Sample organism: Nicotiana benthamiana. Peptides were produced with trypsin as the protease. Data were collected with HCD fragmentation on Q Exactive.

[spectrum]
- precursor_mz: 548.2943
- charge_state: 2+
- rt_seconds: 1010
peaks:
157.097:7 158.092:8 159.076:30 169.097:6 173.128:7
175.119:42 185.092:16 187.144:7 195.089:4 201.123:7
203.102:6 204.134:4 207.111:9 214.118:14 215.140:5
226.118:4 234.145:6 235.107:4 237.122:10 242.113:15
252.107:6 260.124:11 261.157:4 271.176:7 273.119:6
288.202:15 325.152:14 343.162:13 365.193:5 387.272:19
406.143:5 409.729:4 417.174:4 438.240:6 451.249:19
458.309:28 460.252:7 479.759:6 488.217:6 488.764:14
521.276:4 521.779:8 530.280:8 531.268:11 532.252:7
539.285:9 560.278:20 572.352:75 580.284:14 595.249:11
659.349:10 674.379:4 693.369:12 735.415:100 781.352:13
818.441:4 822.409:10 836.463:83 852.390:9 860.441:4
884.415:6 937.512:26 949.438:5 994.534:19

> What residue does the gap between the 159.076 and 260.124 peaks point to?
The match is threonine (T): gap 101.048, residue mass 101.048.

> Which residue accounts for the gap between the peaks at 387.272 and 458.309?
The residue mass of alanine (A) is 71.037, which matches the gap of 71.037.

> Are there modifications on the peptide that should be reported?
No modifications to list.

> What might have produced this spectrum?
TGTTYNAVLR
Match probability: 0.99
Lower-ranked matches: none found

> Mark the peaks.
y6 (735.42) | y7 (836.46) | y5 (572.35) | y1 (175.12) | b2 (159.08) | y4 (458.31) | y8 (937.51) | y3 (387.27) | y9 (994.53) | int. TT-H2O (185.09) | y2 (288.20) | b3-H2O (242.11) | y9-H2O 2+ (488.76) | b4-H2O (343.16) | b3 (260.12) | precursor-H2O 2+ (539.29) | y1-NH3 (158.09) | y8-H2O 2+ (460.25) | y2-NH3 (271.18) | int. TT (203.10) | y7-H2O 2+ (409.73)

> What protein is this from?
Probable inactive receptor kinase At1g27190 (LOC104211792, A0A1U7VBL7, Nicotiana sylvestris), residues 311 to 320 (other genes whose proteins hold it: 2).

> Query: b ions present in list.
b2 and b3.